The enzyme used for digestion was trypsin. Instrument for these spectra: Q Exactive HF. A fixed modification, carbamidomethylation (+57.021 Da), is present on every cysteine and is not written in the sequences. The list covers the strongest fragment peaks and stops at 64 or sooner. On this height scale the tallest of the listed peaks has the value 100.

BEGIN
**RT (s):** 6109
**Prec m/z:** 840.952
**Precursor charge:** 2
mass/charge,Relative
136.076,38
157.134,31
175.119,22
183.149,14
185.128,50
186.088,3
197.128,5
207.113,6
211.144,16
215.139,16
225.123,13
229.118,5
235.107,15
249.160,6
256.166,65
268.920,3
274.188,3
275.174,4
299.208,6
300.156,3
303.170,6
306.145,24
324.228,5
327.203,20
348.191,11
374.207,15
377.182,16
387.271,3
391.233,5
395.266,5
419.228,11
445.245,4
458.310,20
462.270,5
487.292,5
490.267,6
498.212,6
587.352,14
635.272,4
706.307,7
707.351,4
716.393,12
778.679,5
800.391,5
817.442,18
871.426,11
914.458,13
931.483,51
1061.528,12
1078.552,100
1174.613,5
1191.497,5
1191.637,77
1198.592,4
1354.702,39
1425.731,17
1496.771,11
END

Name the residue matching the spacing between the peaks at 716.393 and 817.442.
Gap of 101.049 observed, consistent with residue mass 101.048 for threonine (T).

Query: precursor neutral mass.
Take the m/z, subtract 1.00728, multiply what remains by 2, and you get 1679.889 Da.

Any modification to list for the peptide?
No modifications to list.

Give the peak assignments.
immonium Y = 136.076; a2 = 157.134; y1 = 175.119; b2 = 185.128; AY-CO internal = 207.113; AY internal = 235.107; b3 = 256.166; y2 = 274.188; a4 = 299.208; AAY internal = 306.145; b4 = 327.203; AYL internal = 348.191; y3 = 387.271; LAAY internal = 419.228; y4 = 458.310; a5 = 462.270; b5 = 490.267; y5 = 587.352; y6 = 716.393; y7 = 817.442; y8-NH3 = 914.458; y8 = 931.483; y9-NH3 = 1061.528; y9 = 1078.552; y10-NH3 = 1174.613; y10 = 1191.637; y11 = 1354.702; y12 = 1425.731; y13 = 1496.771

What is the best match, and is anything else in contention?
ALAAYLFNTEEALVR
Conf.: high

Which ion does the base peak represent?
The peak at m/z 1078.552 is assigned to y9, which represents the last 9 residues (FNTEEALVR), charge 1+.

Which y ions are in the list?
y1, y2, y3, y4, y5, y6, y7, y8, y9, y10, y11, y12 and y13.

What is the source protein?
Chaperone protein clpB 2 (KK1_019326, A0A151TCE6), residues 701 to 715.